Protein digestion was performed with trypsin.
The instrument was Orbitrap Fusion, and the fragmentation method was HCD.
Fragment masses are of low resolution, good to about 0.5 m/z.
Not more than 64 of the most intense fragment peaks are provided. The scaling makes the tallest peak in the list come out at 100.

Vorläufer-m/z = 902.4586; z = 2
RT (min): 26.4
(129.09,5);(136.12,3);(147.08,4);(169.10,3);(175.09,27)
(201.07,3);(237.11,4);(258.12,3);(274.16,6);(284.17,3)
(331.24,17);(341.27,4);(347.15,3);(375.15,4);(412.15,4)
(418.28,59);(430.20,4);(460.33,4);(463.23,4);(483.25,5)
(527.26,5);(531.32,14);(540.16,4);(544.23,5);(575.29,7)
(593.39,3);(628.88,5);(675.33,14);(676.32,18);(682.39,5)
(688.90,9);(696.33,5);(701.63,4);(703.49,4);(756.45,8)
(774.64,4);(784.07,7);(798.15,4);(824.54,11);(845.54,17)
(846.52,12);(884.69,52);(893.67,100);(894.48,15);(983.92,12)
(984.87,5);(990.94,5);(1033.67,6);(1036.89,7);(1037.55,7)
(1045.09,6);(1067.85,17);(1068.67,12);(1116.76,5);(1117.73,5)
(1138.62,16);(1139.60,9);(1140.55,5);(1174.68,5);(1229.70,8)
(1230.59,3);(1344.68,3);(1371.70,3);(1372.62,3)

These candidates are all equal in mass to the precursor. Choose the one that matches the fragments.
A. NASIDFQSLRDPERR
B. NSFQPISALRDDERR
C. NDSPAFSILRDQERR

Which one? B, NSFQPISALRDDERR. Matched b and y ions by option: 5 for A, 9 for B and 7 for C.

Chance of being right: 99%
Explained peaks:
- 175.09: y1
- 575.29: y4
- 845.54: b8
- 1229.70: b11
- 1344.68: b12
- 756.45: b7-H2O
- 331.24: y2 or b3-H2O
- 893.67: precursor-H2O++